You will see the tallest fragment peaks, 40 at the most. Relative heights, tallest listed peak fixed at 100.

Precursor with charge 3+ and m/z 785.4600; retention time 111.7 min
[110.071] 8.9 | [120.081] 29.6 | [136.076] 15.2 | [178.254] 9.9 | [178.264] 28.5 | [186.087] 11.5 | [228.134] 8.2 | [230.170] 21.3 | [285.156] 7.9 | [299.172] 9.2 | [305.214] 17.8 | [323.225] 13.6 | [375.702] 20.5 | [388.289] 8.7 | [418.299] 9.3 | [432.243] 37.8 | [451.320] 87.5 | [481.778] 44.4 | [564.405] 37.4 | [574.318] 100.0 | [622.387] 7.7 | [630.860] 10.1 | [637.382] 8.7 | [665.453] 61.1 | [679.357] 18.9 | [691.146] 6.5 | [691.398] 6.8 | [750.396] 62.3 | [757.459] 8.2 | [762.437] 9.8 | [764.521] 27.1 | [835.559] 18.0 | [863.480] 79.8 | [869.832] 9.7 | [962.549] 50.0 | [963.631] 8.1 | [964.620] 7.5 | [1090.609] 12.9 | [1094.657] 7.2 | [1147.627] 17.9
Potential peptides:
  (tmtpro)-STGEALVQGLMGAAVTLK(tmtpro) [0.99]
Mods: a TMTpro tag on the N-terminus and a TMTpro tag on K18 | Theoretical neutral mass: 2353.3536 Da | Error: +1.9 ppm | Matched intensity: 55% | Cleavages seen: 12 of 17 | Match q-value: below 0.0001 | Protein's organism: Mus musculus | Order taken from the database: S1-E4, M11-A13
Assignments: 186.09 -> internal QG | 228.13 -> internal VQ | 285.16 -> internal VQG | 299.17 -> internal QGL | 305.21 -> cleaved tag | 451.32 -> y1 | 564.41 -> y2 | 665.45 -> y3 | 679.36 -> b4 | 750.40 -> b5 | 764.52 -> y4 | 835.56 -> y5 | 863.48 -> b6 | 962.55 -> b7 | 1090.61 -> b8 | 1094.66 -> y8 | 1147.63 -> b9

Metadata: Material from Mus musculus was analysed. Sample details: material: heart. Protein digestion was performed with trypsin. Note that the data were acquired on Orbitrap Fusion Lumos with HCD fragmentation.